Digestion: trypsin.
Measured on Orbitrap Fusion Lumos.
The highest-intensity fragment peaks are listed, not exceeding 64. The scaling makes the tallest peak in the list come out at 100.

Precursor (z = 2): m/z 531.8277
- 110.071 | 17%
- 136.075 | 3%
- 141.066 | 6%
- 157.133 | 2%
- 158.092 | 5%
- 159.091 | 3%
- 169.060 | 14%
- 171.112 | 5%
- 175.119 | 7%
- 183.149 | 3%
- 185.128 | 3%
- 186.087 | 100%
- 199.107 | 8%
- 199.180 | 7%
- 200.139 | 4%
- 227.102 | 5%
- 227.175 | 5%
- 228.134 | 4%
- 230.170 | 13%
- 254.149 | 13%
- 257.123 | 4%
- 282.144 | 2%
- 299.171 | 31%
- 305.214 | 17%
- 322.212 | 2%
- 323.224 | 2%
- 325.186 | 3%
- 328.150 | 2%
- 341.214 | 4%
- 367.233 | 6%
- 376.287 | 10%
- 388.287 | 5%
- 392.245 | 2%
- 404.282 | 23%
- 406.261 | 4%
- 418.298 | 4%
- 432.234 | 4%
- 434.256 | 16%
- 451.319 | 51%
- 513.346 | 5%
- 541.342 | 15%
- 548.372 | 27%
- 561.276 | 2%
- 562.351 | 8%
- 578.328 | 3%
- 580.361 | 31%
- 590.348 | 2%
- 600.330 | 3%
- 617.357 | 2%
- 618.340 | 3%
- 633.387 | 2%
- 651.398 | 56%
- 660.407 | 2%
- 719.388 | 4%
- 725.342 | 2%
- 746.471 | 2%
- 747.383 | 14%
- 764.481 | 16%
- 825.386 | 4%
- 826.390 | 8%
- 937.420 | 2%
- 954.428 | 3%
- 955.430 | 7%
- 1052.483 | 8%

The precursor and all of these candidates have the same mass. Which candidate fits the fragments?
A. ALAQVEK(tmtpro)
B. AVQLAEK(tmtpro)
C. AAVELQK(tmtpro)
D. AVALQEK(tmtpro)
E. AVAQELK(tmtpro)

Option B.

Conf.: 98%
Annotation: 171.112 b2 | 282.144 b3-17 | 299.171 b3 | 305.214 whole tag | 451.319 y1 | 562.351 y2-18 | 580.361 y2 | 633.387 y3-18 | 651.398 y3 | 746.471 y4-18 | 764.481 y4